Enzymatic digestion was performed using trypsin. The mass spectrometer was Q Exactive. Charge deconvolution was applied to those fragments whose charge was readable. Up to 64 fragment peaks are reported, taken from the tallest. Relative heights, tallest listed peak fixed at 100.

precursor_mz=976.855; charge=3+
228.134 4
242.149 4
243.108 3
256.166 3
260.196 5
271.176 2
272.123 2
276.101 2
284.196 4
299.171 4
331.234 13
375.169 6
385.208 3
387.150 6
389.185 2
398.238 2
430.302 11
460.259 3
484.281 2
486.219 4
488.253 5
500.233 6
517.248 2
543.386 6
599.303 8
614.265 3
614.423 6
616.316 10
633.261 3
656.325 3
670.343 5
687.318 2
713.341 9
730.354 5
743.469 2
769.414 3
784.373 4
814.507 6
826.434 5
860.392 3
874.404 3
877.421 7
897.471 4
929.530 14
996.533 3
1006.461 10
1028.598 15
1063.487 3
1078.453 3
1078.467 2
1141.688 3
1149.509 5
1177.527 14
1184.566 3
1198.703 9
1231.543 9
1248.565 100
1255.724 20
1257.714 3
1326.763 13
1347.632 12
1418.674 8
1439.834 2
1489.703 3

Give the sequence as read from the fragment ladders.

Precursor m/z = 976.855, charge = 3+, neutral mass = 2927.543 Da.

y series read C-terminus first; origin at water plus a proton (19.018):
y2 260.196: +241.178 = possibly K + L/I (order not shown)
y3 331.234: +71.038 = A
y4 430.302: +99.068 = V
y5 543.386: +113.084 = L/I
y6 614.423: +71.037 = A
y7 743.469: +129.046 = E
y8 814.507: +71.038 = A
y9 929.530: +115.023 = D
y10 1028.598: +99.068 = V
y11 1141.688: +113.090 = L/I
y12 1198.703: +57.015 = G
y13 1255.724: +57.021 = G
y14 1326.763: +71.039 = A
y15 1439.834: +113.071 = L/I
From the last y ion up to MH+: 1488.72 = a stretch that the mass alone does not identify

b ions, from the N-terminus, starting at a proton (1.007):
b? 228.134: +227.127 = possibly A + R, or L/I + N, or Q + V (order not shown)
b? 375.169: +147.035 = M(+15.99)
b? 488.253: +113.084 = L/I
b? 616.316: +128.063 = Q
b? 730.354: +114.038 = N
b? 877.421: +147.067 = F
b? 1006.461: +129.040 = E
b? 1063.487: +57.026 = G
b? 1177.527: +114.040 = N
b? 1248.565: +71.038 = A
b? 1347.632: +99.067 = V
b? 1418.674: +71.042 = A
b? 1489.703: +71.029 = A

The steps fix [227.127 Da]M(+15.99)LQNFEGNAVAALAGGLVDAEALVA[241.178 Da], where a mass stands for residues that they leave open. Mass does not tell L from I, so L stands for either.

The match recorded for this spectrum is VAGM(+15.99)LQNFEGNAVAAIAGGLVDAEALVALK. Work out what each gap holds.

VAG accounts for the 227.127 gap (calc. 227.127).
LK accounts for the 241.178 gap (calc. 241.179).
The peptide's calculated mass is 2927.543 Da.

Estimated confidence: confident
Interpreted peaks:
b3: 228.134
LQ internal: 242.149
QN internal: 243.108
AAI internal: 256.166
y2: 260.196
AEA internal: 272.123
AGM(+15.99) internal: 276.101
ALV internal: 284.196
IAGG internal: 299.171
y3: 331.234
b4: 375.169
GLVD internal: 385.208
DAEA internal: 387.150
M(+15.99)LQ internal: 389.185
y4: 430.302
a5: 460.259
b5: 488.253
y5: 543.386
y6: 614.423
b6: 616.316
b7: 730.354
y7: 743.469
y8: 814.507
b8-NH3: 860.392
b8: 877.421
y9: 929.530
b9: 1006.461
y10: 1028.598
b10: 1063.487
y11: 1141.688
b11: 1177.527
b12-CH4SO: 1184.566
y12: 1198.703
b12-NH3: 1231.543
b12: 1248.565
y13: 1255.724
y14: 1326.763
b13: 1347.632
b14: 1418.674
y15: 1439.834
b15: 1489.703